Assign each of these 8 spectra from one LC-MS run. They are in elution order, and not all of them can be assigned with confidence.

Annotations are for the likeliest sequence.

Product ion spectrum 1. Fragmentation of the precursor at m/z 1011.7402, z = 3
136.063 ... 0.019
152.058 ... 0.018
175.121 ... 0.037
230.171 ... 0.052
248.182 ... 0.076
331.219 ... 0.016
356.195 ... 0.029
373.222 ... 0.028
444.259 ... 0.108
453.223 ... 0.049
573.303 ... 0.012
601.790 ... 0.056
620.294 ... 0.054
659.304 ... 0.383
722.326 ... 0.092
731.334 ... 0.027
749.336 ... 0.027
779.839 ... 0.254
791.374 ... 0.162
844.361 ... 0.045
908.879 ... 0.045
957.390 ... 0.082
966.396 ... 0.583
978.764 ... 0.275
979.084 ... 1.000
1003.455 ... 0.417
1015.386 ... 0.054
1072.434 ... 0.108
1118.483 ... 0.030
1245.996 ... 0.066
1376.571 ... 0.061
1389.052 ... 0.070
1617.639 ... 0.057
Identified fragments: 979.084 prec-H3PO4+++, 1003.455 y9, 791.374 y7, 444.259 y4, 1376.571 y12, 1617.639 y15-H3PO4, 230.171 tag ion, 175.121 y1, 1118.483 y10, 356.195 y3-NH3, 373.222 y3, 331.219 b1, 573.303 y5
Candidate sequences:
#1 [+229.1629]-TC[+58.0055]EERPAEDGS[+79.9663]DEEDPDSMEAPTR [probable]

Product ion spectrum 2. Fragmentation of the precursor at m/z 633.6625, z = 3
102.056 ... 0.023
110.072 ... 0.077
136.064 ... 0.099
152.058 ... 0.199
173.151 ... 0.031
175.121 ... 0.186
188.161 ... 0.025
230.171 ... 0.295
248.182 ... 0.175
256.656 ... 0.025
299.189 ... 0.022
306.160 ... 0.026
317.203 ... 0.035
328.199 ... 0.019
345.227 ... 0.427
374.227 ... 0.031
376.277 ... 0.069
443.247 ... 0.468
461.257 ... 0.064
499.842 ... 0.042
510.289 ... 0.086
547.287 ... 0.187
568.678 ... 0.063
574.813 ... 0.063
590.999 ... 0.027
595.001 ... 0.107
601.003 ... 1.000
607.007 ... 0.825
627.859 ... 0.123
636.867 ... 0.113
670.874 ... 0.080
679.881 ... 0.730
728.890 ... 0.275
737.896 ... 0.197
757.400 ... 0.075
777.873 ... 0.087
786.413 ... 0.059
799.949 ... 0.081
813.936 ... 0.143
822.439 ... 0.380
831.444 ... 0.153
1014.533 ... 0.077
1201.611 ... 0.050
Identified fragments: 601.003 prec-H3PO4+++, 679.881 y10++, 443.247 b3-H3PO4, 345.227 y3, 230.171 tag ion, 728.890 b10-H3PO4++, 547.287 y5, 175.121 y1, 627.859 b8-H3PO4++, 777.873 b10++, 510.289 y7++, 670.874 y10-H2O++, 757.400 b11-H3PO4++, 574.813 y8++, 317.203 b1, 374.227 b2, 102.056 immonium E, 328.199 y3-NH3
Candidate sequences:
#1 [+229.1629]-SGS[+79.9663]PLEK[+229.1629]DSDGLR [confident]

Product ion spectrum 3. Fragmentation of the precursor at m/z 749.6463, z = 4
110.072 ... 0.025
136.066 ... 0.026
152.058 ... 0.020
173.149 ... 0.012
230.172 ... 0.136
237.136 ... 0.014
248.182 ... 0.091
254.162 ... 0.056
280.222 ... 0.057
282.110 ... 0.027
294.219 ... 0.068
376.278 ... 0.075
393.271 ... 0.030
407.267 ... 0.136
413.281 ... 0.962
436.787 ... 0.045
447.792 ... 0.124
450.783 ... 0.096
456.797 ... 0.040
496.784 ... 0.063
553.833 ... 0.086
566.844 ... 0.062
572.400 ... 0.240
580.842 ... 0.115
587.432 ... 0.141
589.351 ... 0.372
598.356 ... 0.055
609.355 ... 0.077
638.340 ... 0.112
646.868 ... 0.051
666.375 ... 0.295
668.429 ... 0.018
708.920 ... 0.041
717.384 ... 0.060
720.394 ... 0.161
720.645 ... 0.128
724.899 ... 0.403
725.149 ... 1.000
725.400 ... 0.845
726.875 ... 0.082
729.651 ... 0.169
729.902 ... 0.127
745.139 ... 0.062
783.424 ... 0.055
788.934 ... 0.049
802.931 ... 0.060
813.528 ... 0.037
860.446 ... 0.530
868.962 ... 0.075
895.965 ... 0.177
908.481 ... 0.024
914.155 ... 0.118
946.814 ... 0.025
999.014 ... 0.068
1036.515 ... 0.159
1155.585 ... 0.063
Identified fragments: 725.149 prec-H3PO4++++, 413.281 y5++, 725.400 prec-H3PO4++++ iso1, 589.351 y9-H3PO4++, 666.375 b8++, 572.400 y3, 587.432 b1, 407.267 b3++, 230.172 tag ion, 447.792 y6-H3PO4++, 580.842 b6++, 638.340 y9++, 450.783 b4++, 553.833 y8-H3PO4++, 609.355 b7++, 376.278 y1, 294.219 b1++, 496.784 y6++, 745.139 prec-H2O++++, 254.162 int PR, 646.868 y10-H3PO4++, 813.528 b3
Candidate sequences:
#1 [+229.1629]-K[+229.1629]PESPYGNLC[+58.0055]DAPDS[+79.9663]PRPVK[+229.1629] [probable]

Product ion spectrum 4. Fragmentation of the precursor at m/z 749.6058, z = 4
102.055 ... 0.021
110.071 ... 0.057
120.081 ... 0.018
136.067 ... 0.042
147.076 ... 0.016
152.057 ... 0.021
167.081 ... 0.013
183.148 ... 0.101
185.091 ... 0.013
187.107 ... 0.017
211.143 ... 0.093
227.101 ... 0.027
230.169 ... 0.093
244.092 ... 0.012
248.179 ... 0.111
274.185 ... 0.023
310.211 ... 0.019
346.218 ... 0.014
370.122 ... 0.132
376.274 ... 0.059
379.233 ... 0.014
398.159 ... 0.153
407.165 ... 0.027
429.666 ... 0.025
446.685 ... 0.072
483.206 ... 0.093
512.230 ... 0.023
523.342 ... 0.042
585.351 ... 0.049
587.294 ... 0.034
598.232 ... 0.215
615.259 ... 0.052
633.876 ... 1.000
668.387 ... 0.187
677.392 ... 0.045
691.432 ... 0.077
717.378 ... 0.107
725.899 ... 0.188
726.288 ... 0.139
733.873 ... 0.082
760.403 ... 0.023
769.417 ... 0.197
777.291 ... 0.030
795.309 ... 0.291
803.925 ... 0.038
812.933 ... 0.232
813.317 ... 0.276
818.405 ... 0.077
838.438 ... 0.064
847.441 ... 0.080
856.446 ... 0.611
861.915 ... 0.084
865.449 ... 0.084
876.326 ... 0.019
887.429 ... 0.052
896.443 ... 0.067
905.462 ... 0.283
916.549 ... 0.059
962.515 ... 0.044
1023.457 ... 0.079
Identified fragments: 633.876 y9++, 856.446 y14-H3PO4++, 813.317 b7-CH4SO, 812.933 y13-H3PO4++, 598.232 b5-CH4SO, 769.417 y12-H3PO4++, 725.899 y11-H3PO4++, 668.387 y10-H3PO4++, 726.288 b6-CH4SO, 370.122 b3-CH4SO, 717.378 y10++, 183.148 int PL-CO, 483.206 b4-CH4SO, 211.143 int PL, 230.169 tag ion, 861.915 y13++, 1023.457 b9-CH4SO, 691.432 y4, 818.405 y12++, 896.443 y14-H2O++, 916.549 y6, 376.274 y1, 585.351 y8++, 962.515 y16-H3PO4++, 523.342 y2, 102.055 immonium E, 310.211 int PLV, 120.081 immonium F, 187.107 int VS, 346.218 y4++, 167.081 int SP-H2O, 185.091 int SP, 244.092 int DQ
Candidate sequences:
#1 [+42.0106]-M[+15.9949]EDLDQSPLVSSSDS[+79.9663]PPRPQPAFK[+229.1629] [confident]

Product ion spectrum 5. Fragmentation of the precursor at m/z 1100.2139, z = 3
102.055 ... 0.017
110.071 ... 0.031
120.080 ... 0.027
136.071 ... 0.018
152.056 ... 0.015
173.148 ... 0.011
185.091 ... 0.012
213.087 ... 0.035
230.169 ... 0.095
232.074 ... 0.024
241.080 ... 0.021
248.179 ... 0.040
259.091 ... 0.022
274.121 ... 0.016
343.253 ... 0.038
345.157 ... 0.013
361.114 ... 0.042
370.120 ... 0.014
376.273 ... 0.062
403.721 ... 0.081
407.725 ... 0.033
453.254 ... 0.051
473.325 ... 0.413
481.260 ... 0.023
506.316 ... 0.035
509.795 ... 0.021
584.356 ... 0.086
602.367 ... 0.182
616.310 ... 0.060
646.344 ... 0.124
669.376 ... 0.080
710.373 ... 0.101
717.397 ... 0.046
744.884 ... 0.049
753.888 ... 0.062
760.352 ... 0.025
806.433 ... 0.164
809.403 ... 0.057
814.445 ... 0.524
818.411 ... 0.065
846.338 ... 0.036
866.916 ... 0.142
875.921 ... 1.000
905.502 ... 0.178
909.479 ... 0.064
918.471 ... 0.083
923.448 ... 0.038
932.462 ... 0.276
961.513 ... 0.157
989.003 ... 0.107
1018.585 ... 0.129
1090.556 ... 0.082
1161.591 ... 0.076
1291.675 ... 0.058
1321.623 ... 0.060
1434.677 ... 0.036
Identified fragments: 875.921 b13++, 814.445 y5, 473.325 y2, 932.462 b14++, 602.367 y3, 905.502 b5, 806.433 b4, 961.513 y6, 866.916 b13-H2O++, 1018.585 b6, 646.344 b9++, 989.003 b15++, 710.373 b10++, 230.169 tag ion, 584.356 y3-H2O, 1090.556 y7, 403.721 b4++, 669.376 b3, 1161.591 y8, 818.411 b12++, 376.273 y1, 753.888 b11++, 1291.675 b9, 809.403 b12-H2O++, 453.254 b5++, 744.884 b11-H2O++, 717.397 y4, 343.253 b1, 213.087 int PD, 506.316 b2, 407.725 y5++, 110.071 immonium H, 120.080 immonium F, 481.260 y6++, 509.795 b6++, 102.055 immonium E, 185.091 int PD-CO
Candidate sequences:
#1 [+229.1629]-LYYHVLGTDQSEDILC[+58.0055]AEFPDEPK[+229.1629] [probable]

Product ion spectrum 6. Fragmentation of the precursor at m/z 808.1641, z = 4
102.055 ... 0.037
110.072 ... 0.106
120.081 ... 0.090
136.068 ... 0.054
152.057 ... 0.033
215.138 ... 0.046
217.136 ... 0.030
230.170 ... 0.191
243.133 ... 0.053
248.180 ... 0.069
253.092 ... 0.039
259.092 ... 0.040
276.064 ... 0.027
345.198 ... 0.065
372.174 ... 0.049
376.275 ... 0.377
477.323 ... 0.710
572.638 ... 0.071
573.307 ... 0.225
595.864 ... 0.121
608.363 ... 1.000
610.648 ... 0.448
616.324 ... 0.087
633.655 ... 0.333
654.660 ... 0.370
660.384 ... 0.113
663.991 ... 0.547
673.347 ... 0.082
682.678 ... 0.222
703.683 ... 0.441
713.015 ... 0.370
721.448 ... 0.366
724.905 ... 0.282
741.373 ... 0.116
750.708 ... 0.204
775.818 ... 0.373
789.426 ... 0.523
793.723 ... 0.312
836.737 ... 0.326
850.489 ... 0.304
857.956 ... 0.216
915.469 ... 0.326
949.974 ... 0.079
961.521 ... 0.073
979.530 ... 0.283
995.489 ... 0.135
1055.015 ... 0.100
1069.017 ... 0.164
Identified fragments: 608.363 y3, 477.323 y2, 789.426 b9++, 610.648 b11+++, 376.275 y1, 721.448 y4, 915.469 b11++, 850.489 y5, 979.530 y6, 724.905 b8++, 573.307 b3, 857.956 b10++, 230.170 tag ion, 595.864 b6++, 660.384 b7++, 110.072 immonium H, 120.081 immonium F, 961.521 y6-H2O, 345.198 b1, 243.133 int LE, 372.174 int LEE, 215.138 int LE-CO, 259.092 int EE, 253.092 int HD, 102.055 immonium E
Candidate sequences:
#1 [+229.1629]-DIDFLK[+229.1629]EEEHDC[+58.0055]FLEEIMTK[+229.1629] [probable]

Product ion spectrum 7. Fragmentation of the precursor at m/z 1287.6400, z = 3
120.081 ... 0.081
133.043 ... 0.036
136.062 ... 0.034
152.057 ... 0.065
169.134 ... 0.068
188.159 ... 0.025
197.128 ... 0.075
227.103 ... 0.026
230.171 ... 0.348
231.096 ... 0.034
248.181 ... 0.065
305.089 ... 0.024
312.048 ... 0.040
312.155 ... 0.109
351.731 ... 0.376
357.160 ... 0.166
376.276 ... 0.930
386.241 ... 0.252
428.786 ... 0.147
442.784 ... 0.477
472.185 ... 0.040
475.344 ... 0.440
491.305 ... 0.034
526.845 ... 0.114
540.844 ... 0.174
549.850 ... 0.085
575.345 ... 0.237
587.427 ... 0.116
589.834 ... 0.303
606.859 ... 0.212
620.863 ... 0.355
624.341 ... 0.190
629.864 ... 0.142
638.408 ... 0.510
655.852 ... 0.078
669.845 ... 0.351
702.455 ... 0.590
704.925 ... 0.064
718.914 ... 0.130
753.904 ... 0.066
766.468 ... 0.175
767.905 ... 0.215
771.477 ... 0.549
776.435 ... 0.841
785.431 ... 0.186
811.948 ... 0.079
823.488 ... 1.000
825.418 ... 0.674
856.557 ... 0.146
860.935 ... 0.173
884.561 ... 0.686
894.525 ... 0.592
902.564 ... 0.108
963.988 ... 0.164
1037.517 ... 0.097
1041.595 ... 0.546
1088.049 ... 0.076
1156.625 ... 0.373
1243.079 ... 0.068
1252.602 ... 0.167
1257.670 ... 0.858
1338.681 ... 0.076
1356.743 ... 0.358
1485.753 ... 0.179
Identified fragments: 823.488 y5, 376.276 y1, 1257.670 y9, 884.561 b4-H3PO4, 894.525 y6, 702.455 b2, 771.477 b3-H3PO4, 1041.595 y7, 638.408 y3, 442.784 b4-H3PO4++, 475.344 y2, 351.731 b2++, 1156.625 y8, 1356.743 y10, 230.171 tag ion, 589.834 b6++, 386.241 b3-H3PO4++, 766.468 y4, 540.844 b6-H3PO4++, 1252.602 y21-H2O++, 587.427 b1, 312.155 int PVD, 120.081 immonium F, 197.128 int PV, 169.134 int PV-CO, 231.096 int TE, 491.305 b5-H3PO4++
Candidate sequences:
#1 [+229.1629]-K[+229.1629]DS[+79.9663]LPVC[+58.0055]PVDASGC[+58.0055]FTTEVTDFAGQYVK[+229.1629] [probable]

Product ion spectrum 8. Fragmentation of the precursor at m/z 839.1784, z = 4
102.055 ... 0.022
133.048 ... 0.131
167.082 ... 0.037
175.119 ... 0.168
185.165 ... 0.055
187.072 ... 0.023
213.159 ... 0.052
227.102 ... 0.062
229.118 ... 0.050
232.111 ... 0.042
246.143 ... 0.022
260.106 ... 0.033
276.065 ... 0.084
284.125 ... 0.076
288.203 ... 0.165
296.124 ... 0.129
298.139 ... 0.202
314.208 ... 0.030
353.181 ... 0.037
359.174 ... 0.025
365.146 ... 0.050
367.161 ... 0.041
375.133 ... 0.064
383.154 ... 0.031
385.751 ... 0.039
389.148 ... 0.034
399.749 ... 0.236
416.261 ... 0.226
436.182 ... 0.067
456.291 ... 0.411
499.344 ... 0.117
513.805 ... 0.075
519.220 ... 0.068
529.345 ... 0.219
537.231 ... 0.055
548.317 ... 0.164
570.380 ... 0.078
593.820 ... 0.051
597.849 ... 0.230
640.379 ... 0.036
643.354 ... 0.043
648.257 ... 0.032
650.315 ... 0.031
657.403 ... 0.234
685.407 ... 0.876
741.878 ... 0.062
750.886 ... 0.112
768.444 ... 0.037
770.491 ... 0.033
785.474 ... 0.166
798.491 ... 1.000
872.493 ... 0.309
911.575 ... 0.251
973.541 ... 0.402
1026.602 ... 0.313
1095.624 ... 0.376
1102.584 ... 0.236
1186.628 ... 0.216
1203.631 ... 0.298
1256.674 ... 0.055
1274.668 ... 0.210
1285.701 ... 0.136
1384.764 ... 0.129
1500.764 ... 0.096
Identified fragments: 798.491 b6, 685.407 b5, 973.541 y8, 1026.602 b8, 872.493 y7, 1203.631 y10, 911.575 b7, 1102.584 y9, 657.403 y5, 416.261 y3, 529.345 y4, 1274.668 y11, 298.139 int PEA, 175.119 y1, 288.203 y2, 499.344 b3, 750.886 y13++, 1500.764 y13, 570.380 b4, 227.102 int PE, 741.878 y13-H2O++, 185.165 int VL-CO, 213.159 int VL, 229.118 int DI, 640.379 y5-NH3, 770.491 a6, 314.208 int VLT, 187.072 int AD, 102.055 immonium E
Candidate sequences:
#1 [+229.1629]-LGVADIIDC[+58.0055]VVLTSS[+79.9663]PEATETSQQLQLR [likely]
#2 [+229.1629]-LGVADIIDC[+58.0055]VVLTS[+79.9663]SPEATETSQQLQLR [unlikely]
#3 [+229.1629]-LGVADIIDC[+58.0055]VVLT[+79.9663]SSPEATETSQQLQLR [unlikely]
Positional isomers that this scan does not fully resolve.

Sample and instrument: The sample was prepared from Homo sapiens. The sample: strain: NCI-H1155; material: cells; health: lung cancer cell line; dose: 1 µM; time: 3 h; extract: IMAC phosphopeptide enrichment; tmt channels: DMSO vehicle, foretinib, cabozantinib (duplicates each). The enzyme used for digestion was trypsin. Spectrometer: Q Exactive.